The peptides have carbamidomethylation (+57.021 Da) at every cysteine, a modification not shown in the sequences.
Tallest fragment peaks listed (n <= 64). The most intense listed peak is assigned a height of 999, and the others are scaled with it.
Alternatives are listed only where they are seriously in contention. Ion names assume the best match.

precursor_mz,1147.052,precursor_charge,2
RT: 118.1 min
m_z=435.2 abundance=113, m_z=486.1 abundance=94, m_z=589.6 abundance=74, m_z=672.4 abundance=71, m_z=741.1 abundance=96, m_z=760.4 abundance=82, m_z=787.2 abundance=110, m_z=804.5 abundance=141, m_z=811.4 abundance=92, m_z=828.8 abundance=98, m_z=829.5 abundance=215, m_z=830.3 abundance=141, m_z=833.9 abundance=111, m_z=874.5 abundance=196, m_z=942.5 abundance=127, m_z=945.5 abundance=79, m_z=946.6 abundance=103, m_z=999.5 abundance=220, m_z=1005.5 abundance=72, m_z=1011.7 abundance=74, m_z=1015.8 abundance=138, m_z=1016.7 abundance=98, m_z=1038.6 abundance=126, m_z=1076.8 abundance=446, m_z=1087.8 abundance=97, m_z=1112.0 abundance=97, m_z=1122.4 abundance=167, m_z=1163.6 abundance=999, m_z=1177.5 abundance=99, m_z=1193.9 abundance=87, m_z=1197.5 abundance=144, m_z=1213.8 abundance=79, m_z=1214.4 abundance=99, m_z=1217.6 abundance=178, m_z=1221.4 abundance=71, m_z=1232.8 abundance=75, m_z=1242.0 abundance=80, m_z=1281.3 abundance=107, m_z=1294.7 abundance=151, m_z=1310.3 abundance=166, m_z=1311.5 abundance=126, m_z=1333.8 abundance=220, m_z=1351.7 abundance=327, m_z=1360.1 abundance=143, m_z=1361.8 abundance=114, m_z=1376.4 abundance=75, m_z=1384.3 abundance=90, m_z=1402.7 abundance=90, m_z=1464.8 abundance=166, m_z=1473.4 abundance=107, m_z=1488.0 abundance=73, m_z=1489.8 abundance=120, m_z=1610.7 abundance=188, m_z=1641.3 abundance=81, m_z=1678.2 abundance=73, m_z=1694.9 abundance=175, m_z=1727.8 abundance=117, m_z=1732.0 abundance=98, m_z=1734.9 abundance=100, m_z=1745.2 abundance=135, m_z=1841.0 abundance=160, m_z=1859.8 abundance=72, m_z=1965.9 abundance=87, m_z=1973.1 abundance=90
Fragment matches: no assignments
Sequence: none found

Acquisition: The biological material was derived from Homo sapiens. Sample conditions: material: blood plasma, immunodepleted of 14 abundant proteins. The proteins underwent trypsin digestion. Fragment spectra were generated by CID and measured on LTQ Orbitrap Elite. Low-resolution MS/MS; allow 0.5 m/z on fragment masses.